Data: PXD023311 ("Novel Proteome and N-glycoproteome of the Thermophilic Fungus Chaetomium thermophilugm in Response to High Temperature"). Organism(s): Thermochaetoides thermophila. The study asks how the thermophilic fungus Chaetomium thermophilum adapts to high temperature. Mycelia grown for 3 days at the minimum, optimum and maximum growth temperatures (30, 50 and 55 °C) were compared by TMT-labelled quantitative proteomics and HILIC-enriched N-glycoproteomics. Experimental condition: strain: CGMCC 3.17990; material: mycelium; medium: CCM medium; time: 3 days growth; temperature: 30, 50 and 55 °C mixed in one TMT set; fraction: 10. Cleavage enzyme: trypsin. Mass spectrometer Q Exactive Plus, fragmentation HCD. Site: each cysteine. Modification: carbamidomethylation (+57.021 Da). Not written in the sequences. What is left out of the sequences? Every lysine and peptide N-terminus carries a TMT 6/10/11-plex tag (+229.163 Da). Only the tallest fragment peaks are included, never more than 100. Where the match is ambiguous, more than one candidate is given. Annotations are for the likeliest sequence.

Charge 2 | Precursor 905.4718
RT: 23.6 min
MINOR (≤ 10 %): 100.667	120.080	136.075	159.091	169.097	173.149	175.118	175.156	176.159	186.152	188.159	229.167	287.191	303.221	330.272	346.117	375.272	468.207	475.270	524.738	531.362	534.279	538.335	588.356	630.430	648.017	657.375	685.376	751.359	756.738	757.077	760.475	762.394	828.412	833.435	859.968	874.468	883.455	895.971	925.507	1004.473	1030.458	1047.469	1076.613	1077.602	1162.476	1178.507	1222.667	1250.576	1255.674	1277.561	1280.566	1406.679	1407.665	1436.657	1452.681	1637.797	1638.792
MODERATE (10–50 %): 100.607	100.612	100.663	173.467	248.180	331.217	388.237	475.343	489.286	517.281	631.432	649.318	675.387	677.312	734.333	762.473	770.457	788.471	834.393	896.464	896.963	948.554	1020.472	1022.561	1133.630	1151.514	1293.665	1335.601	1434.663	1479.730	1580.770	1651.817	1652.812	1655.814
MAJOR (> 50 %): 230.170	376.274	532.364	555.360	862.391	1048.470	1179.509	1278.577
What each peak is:
y1 +K 376.274
y2 +V 475.343
y3 +G 532.364
y4 +V 631.432
y5 +M 762.473
y6 +W 948.554
y7 +Q 1076.613
y8 +G 1133.630
y9 +C 1293.665
y11 +GE 1479.730
b1 +T 331.217
b2 +G 388.237
b3 +E 517.281
b4 +C 677.312
b5 +G 734.333
b6 +Q 862.391
b7 +W 1048.470
b8 +M 1179.509
b9 +V 1278.577
b10 +G 1335.601
b11 +V 1434.663
b7-H2O 1030.458
b8-NH3 1162.476
a1 303.221
a3 489.286
a4 649.318
a6 834.393
a7 1020.472
a8 1151.514
a9 1250.576
a11 1406.679
parent-H2O++ 896.464
parent-NH3++ 896.963
int(CGQ) 346.117
imm(W) 159.091
whole tag 230.170
Top candidate: TGECGQWMVGVK
How sure: 99%
Chemical formula: C73[13C]8H130N18[15N]2O22S2; Calculated monoisotopic mass: 1808.9319 Da; Error: -1.6 ppm; Matched intensity: 64%; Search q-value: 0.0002; Protein match: Protein transport protein SEC31 (CTHT_0002660, G0RZE3); Position in protein: 1214-1225; Residues the ladder does not order: none
Looks chimeric with: SASLSLPPGTDPAVIR, charge 2, m/z 905.52; its peaks: y1 175.118, b3 475.270, y5 555.360, b4 588.356, b5 675.387, b6 788.471, y9 925.507, y10 1022.561, b11 1255.674